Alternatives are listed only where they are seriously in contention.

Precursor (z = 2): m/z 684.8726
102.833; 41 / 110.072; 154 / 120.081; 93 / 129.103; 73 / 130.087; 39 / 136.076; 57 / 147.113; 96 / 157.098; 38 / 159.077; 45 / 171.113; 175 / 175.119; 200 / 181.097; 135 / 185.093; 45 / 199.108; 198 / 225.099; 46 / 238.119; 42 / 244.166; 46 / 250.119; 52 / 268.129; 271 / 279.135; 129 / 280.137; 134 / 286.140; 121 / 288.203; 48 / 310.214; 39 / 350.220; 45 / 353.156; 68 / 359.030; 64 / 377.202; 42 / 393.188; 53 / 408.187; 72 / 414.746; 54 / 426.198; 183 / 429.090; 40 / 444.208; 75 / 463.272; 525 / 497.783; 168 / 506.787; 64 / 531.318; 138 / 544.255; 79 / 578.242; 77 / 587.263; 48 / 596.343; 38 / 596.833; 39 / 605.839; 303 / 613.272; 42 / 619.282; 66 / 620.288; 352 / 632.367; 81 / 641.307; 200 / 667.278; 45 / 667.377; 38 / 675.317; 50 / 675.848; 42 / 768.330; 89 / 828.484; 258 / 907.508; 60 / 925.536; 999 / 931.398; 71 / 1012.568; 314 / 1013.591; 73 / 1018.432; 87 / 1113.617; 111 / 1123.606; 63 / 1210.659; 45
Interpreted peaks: 147.11 [y1 +K] | 531.32 [y5] | 632.37 [y6 +T] | 828.48 [y8 +PV] | 414.75 [y8 2+] | 925.54 [y9 +P] | 463.27 [y9 2+] | 1012.57 [y10 +S] | 506.79 [y10 2+] | 1113.62 [y11 +T] | 1210.66 [y12 +P] | 605.84 [y12 2+] | 159.08 [b2 +GT] | 444.21 [b5 +PTS] | 129.10 [y1-H2O] | 130.09 [y1-NH3] | 497.78 [y10-H2O 2+] | 596.83 [y12-H2O 2+] | 238.12 [b3-H2O] | 426.20 [b5-H2O] | 157.10 [int. SP-CO] | 171.11 [int. TP-CO] | 181.10 [int. TP-H2O] | 185.09 [int. SP] | 199.11 [int. TP] | 268.13 [int. PTS-H2O] | 286.14 [int. PTS]
What it could be:
#1 GTPTSPPVTPSSLK, confident
Modified residues: none | Molecular formula: C60H101N15O21 | Theoretical neutral mass: 1367.7296 Da | Share of listed intensity explained: 61% | From protein: Nascent polypeptide-associated complex subunit alpha, muscle-specific form (NACA, E9PAV3) | Organism: Homo sapiens | Observed mass: 1367.731 Da | Order not shown by the fragments: G1-T2, P7-V8, P10-L13

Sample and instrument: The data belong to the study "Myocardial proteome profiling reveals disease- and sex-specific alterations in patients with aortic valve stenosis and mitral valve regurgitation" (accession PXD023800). Sample: Homo sapiens. Experimental condition: run type: pooled QC; method: Q Exactive HF-X, label-free data-dependent acquisition, unfractionated. Proteins were digested with trypsin. Fragmented using HCD.